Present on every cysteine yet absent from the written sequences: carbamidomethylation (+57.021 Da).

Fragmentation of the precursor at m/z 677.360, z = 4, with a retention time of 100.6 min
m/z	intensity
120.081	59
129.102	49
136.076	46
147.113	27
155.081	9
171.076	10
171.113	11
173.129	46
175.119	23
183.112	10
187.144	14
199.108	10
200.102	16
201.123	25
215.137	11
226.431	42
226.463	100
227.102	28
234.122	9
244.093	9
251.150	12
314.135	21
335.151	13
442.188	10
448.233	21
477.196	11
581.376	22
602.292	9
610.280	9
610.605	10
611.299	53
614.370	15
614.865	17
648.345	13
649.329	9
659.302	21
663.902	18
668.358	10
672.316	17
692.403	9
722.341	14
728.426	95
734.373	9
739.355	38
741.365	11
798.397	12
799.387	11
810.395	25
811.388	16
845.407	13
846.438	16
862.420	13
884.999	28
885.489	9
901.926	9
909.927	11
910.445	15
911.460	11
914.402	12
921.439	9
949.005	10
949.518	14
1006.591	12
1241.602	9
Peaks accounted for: 175.12 y1 +R; 335.15 y2 +C; 448.23 y3 +L; 611.30 y4 +Y; 739.36 y5 +Q; 810.40 y6 +A; 200.10 b2 +AQ; 614.37 b12++; 663.90 b13++ +V; 728.43 b14++ +E; 885.00 b17++ +PTD; 949.01 b18++ +Q; 722.34 y5-NH3; 921.44 y7-NH3; 314.14 internal-PTD; 136.08 Imm-Y
Suggested sequence: AQIHGGILRLPAVEPTDQAQYLCR - probable
Calculated mass: 2705.4072 Da
Backbone bonds with an ion: 11 of 23
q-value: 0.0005
Species: Homo sapiens
Order not shown by the fragments: A1-Q2, I3-A12, P15-D17

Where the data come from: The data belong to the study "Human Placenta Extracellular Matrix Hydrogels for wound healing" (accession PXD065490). Species sampled: Homo sapiens. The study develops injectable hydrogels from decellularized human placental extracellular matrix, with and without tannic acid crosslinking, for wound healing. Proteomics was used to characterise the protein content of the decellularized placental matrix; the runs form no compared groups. Recorded for this sample: material: decellularized placental extracellular matrix. Proteins were cut into peptides with trypsin. For these measurements the instrument was Orbitrap Exploris 480.